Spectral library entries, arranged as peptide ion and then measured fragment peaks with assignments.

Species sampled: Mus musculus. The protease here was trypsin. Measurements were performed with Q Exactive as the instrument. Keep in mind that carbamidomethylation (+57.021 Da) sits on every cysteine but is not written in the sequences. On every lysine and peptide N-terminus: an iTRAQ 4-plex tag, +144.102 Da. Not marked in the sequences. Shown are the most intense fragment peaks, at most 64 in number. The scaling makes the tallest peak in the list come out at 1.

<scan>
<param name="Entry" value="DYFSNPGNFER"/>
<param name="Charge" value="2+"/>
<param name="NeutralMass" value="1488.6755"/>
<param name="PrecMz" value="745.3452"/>
<mz>110.071 120.081 136.076 145.108 155.081 158.092 175.119 188.151 202.082 246.157 258.193 260.136 269.124 277.117 279.097 283.144 287.135 291.215 304.161 305.140 386.252 388.197 395.205 416.192 423.199 432.221 434.203 451.230 500.215 501.243 514.311 515.314 519.254 528.208 542.273 545.236 548.245 562.263 565.273 570.268 589.307 614.324 622.293 628.398 629.305 632.336 639.290 657.299 659.315 685.292 702.321 719.347 753.333 754.325 771.344 816.365 833.390 854.486 855.485 920.422 1067.489 1230.553 1328.554 1345.580</mz>
<ab>0.06 0.14 0.10 0.16 0.05 0.08 0.58 0.40 0.05 0.04 0.04 1.00 0.33 0.05 0.04 0.04 0.05 0.12 0.06 0.06 0.05 0.11 0.20 0.13 0.38 0.12 0.06 0.07 0.04 0.04 0.06 0.12 0.10 0.05 0.30 0.11 0.09 0.04 0.05 0.20 0.12 0.04 0.11 0.05 0.04 0.08 0.14 0.09 0.07 0.06 0.29 0.79 0.08 0.05 0.18 0.12 0.18 0.05 0.06 0.51 0.35 0.43 0.05 0.42</ab>
<assignment>"" "imm F" "imm Y" "intact tag" "int PG" "y1-NH3" "y1" "" "int SN" "" "" "b1" "int NPG" "int FE" "" "" "y2-NH3" "" "y2" "" "" "" "a2" "int PGNF" "b2" "" "y3-NH3" "y3" "" "" "" "" "" "" "a3" "int PGNFE" "y4-NH3" "" "y4" "b3" "" "" "y5" "" "a4" "" "b4-H2O" "b4" "" "" "y6-NH3" "y6" "b5-H2O" "" "b5" "y7-NH3" "y7" "" "" "y8" "y9" "y10" "" ""</assignment>
</scan>
Confidence: 99%

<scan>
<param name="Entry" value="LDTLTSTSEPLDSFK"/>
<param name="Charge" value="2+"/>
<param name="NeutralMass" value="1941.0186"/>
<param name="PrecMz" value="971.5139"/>
<mz>110.071 145.108 175.119 183.149 211.144 228.182 230.198 246.156 258.193 274.152 291.215 301.235 312.154 326.171 371.278 373.220 395.191 413.203 428.299 430.242 430.278 437.215 438.283 446.274 454.314 456.257 472.325 474.268 478.242 494.274 507.304 515.331 522.266 522.305 525.315 541.345 543.325 550.300 559.357 567.400 569.342 585.409 587.353 622.331 635.352 640.343 644.372 663.384 670.390 688.403 714.452 739.412 753.429 757.421 791.443 832.469 843.494 850.479 858.471 961.518 979.524 1066.555 1254.633 1355.691</mz>
<ab>0.07 0.48 0.05 0.07 0.06 0.06 0.18 0.07 0.40 0.20 0.80 0.05 0.04 0.20 0.18 0.67 0.05 0.08 0.09 0.12 0.06 0.42 0.41 0.13 0.32 0.70 0.21 0.50 0.05 0.05 0.05 0.09 0.08 0.27 1.00 0.06 0.10 0.67 0.13 0.11 0.18 0.09 0.26 0.05 0.05 0.29 0.07 0.24 0.25 0.08 0.16 0.08 0.07 0.08 0.07 0.10 0.10 0.69 0.07 0.05 0.05 0.08 0.06 0.05</ab>
<assignment>"" "intact tag" "" "int PL-CO" "int PL" "" "a1" "" "b1" "" "y1" "" "" "int PLD" "" "b2" "" "int PLDS" "" "" "" "" "y2" "a3" "" "b3-H2O" "" "b3" "" "" "y3-H2O" "" "" "" "y3" "" "" "" "a4" "" "b4-H2O" "" "b4" "y4-H2O" "" "y4" "" "" "b5-H2O" "b5" "" "" "y5" "b6-H2O" "" "y6-H2O" "" "y6" "b7-H2O" "y7-H2O" "y7" "y8" "y10" "y11"</assignment>
</scan>
Confidence: 99%

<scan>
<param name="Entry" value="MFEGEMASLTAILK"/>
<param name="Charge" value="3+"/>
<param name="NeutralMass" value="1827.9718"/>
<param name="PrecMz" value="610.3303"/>
<mz>104.053 110.071 120.081 127.050 136.076 145.108 153.066 159.091 171.076 172.071 175.119 183.149 201.123 221.084 228.182 229.118 230.129 231.112 232.071 233.164 267.108 276.150 284.160 289.093 290.211 291.215 306.119 307.103 345.224 347.187 355.070 404.299 418.261 438.283 444.296 446.255 450.244 451.246 476.299 480.257 503.276 517.383 520.286 529.292 547.304 552.261 588.419 593.254 594.250 600.781 648.367 666.378 672.385 676.361 689.468 694.372 714.324 738.325 807.457 830.356 864.478 869.366 940.402 1009.422</mz>
<ab>0.12 0.16 0.76 0.08 0.28 0.27 0.15 0.18 0.08 0.12 0.10 0.08 0.10 0.10 0.08 0.08 0.09 0.12 0.08 0.08 0.10 0.12 0.10 0.08 0.13 1.00 0.12 0.19 0.08 0.18 0.48 0.54 0.13 0.08 0.10 0.53 0.08 0.13 0.12 0.08 0.10 0.24 0.10 0.89 0.48 0.12 0.19 0.11 0.14 0.08 0.13 0.23 0.08 0.75 0.19 0.75 0.08 0.63 0.17 0.11 0.21 0.27 0.18 0.19</ab>
<assignment>"imm M" "" "imm F" "" "" "intact tag" "" "" "" "" "" "" "" "" "" "" "" "" "" "" "" "b1" "" "" "" "y1" "" "" "" "" "" "y2" "" "" "" "" "" "" "" "" "" "y3" "" "" "" "b3" "y4" "" "" "" "" "" "" "" "y5" "" "" "b5" "" "" "" "b6" "b7" "b8-H2O"</assignment>
</scan>
Confidence: 99%

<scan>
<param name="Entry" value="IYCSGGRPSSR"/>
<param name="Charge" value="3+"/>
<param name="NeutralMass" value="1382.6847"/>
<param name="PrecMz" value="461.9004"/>
<mz>110.071 112.087 133.043 136.076 145.108 158.092 163.118 167.093 173.128 175.119 178.061 181.097 195.088 223.155 223.621 228.182 230.198 249.160 258.193 262.151 276.167 291.215 301.199 324.101 341.018 349.183 359.028 362.252 378.247 388.268 402.210 421.257 428.225 429.088 429.208 438.283 445.198 446.236 482.225 489.280 490.279 505.338 563.756 581.288 615.358 619.392 619.896 620.299 620.388 642.332 648.326 699.353 716.443 728.442 743.382 777.408 778.446 779.374 780.407 786.386 903.413 946.416 970.408 1109.481</mz>
<ab>0.55 0.16 0.24 0.74 0.86 0.17 0.10 0.14 0.11 0.62 0.13 0.27 0.38 0.11 0.11 0.12 0.16 0.27 0.22 0.09 0.09 0.75 0.24 0.11 0.46 0.17 0.41 0.10 0.21 0.23 0.13 0.14 0.11 0.13 0.18 0.10 0.11 1.00 0.25 0.10 0.16 0.17 0.82 0.09 0.18 0.09 0.14 0.96 0.11 0.15 0.09 0.32 0.38 0.28 0.10 0.10 0.20 0.14 0.22 0.46 0.09 0.34 0.11 0.11</ab>
<assignment>"" "imm R-NH3" "imm C(cam)" "imm Y" "intact tag" "y1-NH3" "" "" "" "y1" "" "" "" "" "y4²⁺" "" "a1" "" "b1" "y2" "" "" "" "" "" "y3" "" "" "" "" "y8²⁺" "b2" "y4-H2O" "" "y4-NH3" "" "" "y4" "y9²⁺" "" "" "" "y10²⁺" "b3" "" "" "" "" "" "y6-NH3" "" "y7-NH3" "" "" "" "" "" "" "" "y8-NH3" "" "y9-NH3" "" "y10-NH3"</assignment>
</scan>
Confidence: 99%